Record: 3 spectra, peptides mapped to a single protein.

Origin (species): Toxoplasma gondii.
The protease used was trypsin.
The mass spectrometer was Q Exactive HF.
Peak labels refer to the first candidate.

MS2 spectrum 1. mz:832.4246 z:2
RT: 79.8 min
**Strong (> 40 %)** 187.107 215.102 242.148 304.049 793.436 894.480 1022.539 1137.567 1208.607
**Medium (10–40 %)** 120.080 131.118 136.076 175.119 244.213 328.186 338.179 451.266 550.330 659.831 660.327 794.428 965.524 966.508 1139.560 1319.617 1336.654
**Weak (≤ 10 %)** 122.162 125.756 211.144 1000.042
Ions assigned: 136.076 -> imm. Y, 175.119 -> y1, 187.107 -> a2, 215.102 -> b2, 242.148 -> internal LQ, 328.186 -> b3, 338.179 -> y2, 451.266 -> y3, 550.330 -> y4, 659.831 -> y12-H2O^2, 660.327 -> y12-NH3^2, 793.436 -> y6, 894.480 -> y7, 965.524 -> y8, 1022.539 -> y9, 1137.567 -> y10, 1208.607 -> y11, 1336.654 -> y12
Candidate peptides:
  DVLQADGATGWVLYR, probability 99%

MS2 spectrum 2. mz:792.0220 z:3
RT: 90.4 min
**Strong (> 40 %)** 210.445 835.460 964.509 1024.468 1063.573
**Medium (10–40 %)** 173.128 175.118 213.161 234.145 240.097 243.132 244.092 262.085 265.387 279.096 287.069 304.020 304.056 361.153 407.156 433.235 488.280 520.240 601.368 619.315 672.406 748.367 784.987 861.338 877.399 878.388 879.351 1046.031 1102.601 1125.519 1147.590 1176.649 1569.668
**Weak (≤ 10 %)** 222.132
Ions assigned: 234.145 -> y2, 262.085 -> b2, 361.153 -> b3, 433.235 -> y4, 619.315 -> y5, 748.367 -> y6, 861.338 -> b9-H2O, 877.399 -> y7, 879.351 -> b9, 1024.468 -> y8, 1125.519 -> y9
Candidate peptides:
  NM(ox)VESSGASIEQTFEEWAQSK, probability 99%

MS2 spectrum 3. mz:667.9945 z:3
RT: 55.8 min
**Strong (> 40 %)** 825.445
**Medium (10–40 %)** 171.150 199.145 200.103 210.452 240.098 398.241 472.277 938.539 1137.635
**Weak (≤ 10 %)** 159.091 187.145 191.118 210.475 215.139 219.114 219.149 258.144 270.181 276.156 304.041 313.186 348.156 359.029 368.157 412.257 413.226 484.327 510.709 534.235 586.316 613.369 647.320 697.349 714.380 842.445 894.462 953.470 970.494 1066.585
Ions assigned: 159.091 -> imm. W, 191.118 -> a2, 219.114 -> b2, 258.144 -> y2-H2O, 276.156 -> y2, 348.156 -> b3, 472.277 -> y4, 534.235 -> b4, 586.316 -> y5, 647.320 -> b5, 697.349 -> y6-NH3, 714.380 -> y6, 842.445 -> y7, 953.470 -> y8-NH3, 970.494 -> y8
Candidate peptides:
  FAEWLEQQQQQNPVEK, probability 99%
Probably co-isolated: VVAQIPDEIPVR, charge 2, m/z 668.39; its peaks: 199.145 -> b2, 270.181 -> b3, 398.241 -> b4, 484.327 -> y4, 613.369 -> y5, 825.445 -> y7, 938.539 -> y8, 1137.635 -> y10

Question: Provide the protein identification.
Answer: Uncharacterized protein (TGME49_275650, S8GTL7).

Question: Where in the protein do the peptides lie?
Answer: DVLQADGATGWVLYR (499-513), NMVESSGASIEQTFEEWAQSK (568-588), FAEWLEQQQQQNPVEK (802-817).

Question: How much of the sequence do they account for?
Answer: 6%, that is 52 of 877 residues.